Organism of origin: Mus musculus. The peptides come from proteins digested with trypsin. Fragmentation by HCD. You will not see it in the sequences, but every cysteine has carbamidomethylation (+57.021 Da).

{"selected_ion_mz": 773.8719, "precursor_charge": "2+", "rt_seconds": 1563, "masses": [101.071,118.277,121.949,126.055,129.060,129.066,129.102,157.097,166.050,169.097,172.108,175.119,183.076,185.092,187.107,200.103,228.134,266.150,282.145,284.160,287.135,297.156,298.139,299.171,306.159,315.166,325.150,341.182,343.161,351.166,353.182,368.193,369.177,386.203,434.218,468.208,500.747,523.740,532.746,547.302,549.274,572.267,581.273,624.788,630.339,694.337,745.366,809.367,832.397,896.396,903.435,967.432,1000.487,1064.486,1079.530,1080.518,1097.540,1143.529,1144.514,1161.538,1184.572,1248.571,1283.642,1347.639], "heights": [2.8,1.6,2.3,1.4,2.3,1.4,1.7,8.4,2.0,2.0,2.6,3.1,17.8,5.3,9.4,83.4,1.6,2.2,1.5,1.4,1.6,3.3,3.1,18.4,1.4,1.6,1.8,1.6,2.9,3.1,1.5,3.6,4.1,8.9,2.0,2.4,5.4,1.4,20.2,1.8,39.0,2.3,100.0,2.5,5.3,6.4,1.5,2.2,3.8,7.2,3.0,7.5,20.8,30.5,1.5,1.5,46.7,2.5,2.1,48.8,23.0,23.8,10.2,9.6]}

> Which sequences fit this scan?
AQVSPPASDM(ox)LQMR
Reliability: very high, 99%

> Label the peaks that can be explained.
175.119 is y1; 306.159 is y2; 434.218 is y3; 547.302 is y4; 694.337 is y5; 809.367 is y6; 896.396 is y7; 967.432 is y8; 1064.486 is y9; 532.746 is y9(2+); 1161.538 is y10; 581.273 is y10(2+); 1248.571 is y11; 624.788 is y11(2+); 1347.639 is y12; 200.103 is b2; 299.171 is b3; 386.203 is b4; 630.339 is y5-64; 745.366 is y6-64; 832.397 is y7-64; 903.435 is y8-64; 1000.487 is y9-64; 500.747 is y9-64(2+); 523.740 is y9-18(2+); 1097.540 is y10-64; 1143.529 is y10-18; 1144.514 is y10-17; 549.274 is y10-64(2+); 572.267 is y10-18(2+); 1184.572 is y11-64; 1283.642 is y12-64; 183.076 is b2-17; 282.145 is b3-17; 368.193 is b4-18; 369.177 is b4-17; 172.108 is a2; 157.097 is internal SP-28; 169.097 is internal PA; 185.092 is internal SP; 187.107 is internal VS; 228.134 is internal QV; 266.150 is internal PPA; 284.160 is internal VSP; 297.156 is internal QVS-18; 315.166 is internal QVS; 353.182 is internal SPPA; 468.208 is internal PPASD; 101.071 is imm. Q

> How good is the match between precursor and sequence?
Calculation gives m/z 773.8713, hence an error of +0.8 ppm.

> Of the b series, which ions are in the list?
b2, b3 and b4.

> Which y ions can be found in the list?
y1, y2, y3, y4, y5, y6, y7, y8, y9, y10, y11 and y12.

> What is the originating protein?
Peptidase inhibitor 16 (Pi16, Q9ET66), residues 47 to 60.